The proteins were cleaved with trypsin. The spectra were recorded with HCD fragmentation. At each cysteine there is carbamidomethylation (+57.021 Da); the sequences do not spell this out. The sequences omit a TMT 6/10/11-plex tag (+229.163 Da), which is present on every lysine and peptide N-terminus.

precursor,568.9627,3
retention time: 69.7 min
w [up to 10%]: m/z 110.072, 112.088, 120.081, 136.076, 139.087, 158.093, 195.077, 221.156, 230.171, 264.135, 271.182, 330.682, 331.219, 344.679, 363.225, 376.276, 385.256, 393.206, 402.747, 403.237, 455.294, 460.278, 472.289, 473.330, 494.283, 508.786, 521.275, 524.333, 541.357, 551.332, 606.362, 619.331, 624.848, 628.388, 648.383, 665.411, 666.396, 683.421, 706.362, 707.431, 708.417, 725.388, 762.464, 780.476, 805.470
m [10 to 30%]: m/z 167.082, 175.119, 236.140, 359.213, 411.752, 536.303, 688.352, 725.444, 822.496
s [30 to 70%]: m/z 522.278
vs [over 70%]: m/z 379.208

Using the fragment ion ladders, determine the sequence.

With a charge of 3+, the precursor at m/z 568.9627 amounts to 1703.866 Da as a neutral molecule.

Stepping through the y ions from the C-terminus, beginning from water plus a proton (19.018):
y1 175.119: +156.101 = R
y2 331.219: +156.100 = R
y4 541.357: +210.138 = a gap that could be L/I + P
y5 628.388: +87.031 = S
y6 725.444: +97.056 = P
y7 822.496: +97.052 = P
From the end of the y ladder to the whole peptide (MH+): 882.38 = unidentified residues

From a start of one proton (1.007), the b ions read from the N-terminal end:
b1 359.213: +358.206 = E with the terminal +229.16
b2 522.278: +163.065 = Y
b3 619.331: +97.053 = P

Across the two ladders, b 619.331 to the complement of y 822.496: 264.05 = unidentified residues

The steps fix EYP<264.05>PPS<210.138>RR, where a mass stands for residues that they leave open.

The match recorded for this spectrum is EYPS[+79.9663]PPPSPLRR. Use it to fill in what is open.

- S[+79.9663]P: calculated 264.051, observed 264.05
- PL: calculated 210.137, observed 210.138
Its calculated mass is 1703.860 Da, and the precursor gives 1703.866.

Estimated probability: 99%
Labelled peaks:
Imm-R-NH3	112.09
Imm-Y	136.08
y1-NH3	158.09
y1	175.12
cleaved tag	230.17
y4^2	271.18
y2	331.22
b1	359.21
y6^2	363.23
y7-H2O^2	402.75
y7-NH3^2	403.24
y7^2	411.75
y8^2	460.28
a2	494.28
b2	522.28
y4-NH3	524.33
precursor-H3PO4^3	536.30
y4	541.36
internal-PSPLR	551.33
b3	619.33
y11-H3PO4^2	624.85
y5	628.39
internal-PPSPLR	648.38
b4-H3PO4	688.35
y6-H2O	707.43
y6-NH3	708.42
y6	725.44
y7-NH3	805.47
y7	822.50